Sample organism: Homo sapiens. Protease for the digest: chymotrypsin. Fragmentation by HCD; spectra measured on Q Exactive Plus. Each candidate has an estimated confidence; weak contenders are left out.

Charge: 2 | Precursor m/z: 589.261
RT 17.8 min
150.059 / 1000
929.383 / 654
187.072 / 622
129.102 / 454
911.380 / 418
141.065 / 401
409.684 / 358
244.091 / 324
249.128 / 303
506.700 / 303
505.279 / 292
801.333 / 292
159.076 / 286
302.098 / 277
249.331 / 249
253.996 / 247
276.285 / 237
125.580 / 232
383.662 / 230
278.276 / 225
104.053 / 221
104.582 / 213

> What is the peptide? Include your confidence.
ADGEDGQKQVM
Reliability: almost certain, 99%

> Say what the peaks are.
104.053 = imm(M); 150.059 = y1; 159.076 = a2; 187.072 = b2; 244.091 = b3; 249.128 = y2; 302.098 = int DGE; 505.279 = y4; 801.333 = b8; 911.380 = b9-H2O; 929.383 = b9

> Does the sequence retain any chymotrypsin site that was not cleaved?
Zero missed sites.